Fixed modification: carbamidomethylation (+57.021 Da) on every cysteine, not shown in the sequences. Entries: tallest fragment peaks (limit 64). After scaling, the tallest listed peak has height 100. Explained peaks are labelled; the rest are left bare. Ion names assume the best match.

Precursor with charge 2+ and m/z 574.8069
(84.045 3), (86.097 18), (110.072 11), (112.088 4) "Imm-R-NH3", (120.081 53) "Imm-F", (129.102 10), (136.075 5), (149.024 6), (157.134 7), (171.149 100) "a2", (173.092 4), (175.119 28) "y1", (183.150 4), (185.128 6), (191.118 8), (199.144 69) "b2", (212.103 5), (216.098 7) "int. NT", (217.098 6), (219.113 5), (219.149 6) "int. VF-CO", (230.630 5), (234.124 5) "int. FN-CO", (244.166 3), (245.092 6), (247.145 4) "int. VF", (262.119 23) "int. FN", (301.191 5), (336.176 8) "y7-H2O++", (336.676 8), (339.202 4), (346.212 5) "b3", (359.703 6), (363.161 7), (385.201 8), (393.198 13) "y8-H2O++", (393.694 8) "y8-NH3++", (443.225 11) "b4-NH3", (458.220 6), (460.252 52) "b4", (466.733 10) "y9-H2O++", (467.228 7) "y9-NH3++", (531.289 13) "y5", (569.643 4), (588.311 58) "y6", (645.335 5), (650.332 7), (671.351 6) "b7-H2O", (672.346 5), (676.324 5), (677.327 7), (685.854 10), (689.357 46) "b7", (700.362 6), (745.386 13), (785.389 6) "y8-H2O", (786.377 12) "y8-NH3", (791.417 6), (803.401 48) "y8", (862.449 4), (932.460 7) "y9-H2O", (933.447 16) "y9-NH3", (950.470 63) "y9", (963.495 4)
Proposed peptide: VVFNTGAPSTR
Est. probability: 99%
Not ruled out: -
PTMs: none
Calculated monoisotopic mass: 1147.5986 Da
Precursor mass error: +0.6 ppm
Explained intensity: 75%
Cleavages seen: 7 of 10
Protein's organism: Frankia alni
Neutral mass: 1147.599 Da
Order not shown by the fragments: P8-T10

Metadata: The analysed material came from Frankia alni ACN14a. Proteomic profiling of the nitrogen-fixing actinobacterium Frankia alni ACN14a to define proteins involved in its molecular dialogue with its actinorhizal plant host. Cleavage enzyme: trypsin. Acquisition instrument: Q Exactive.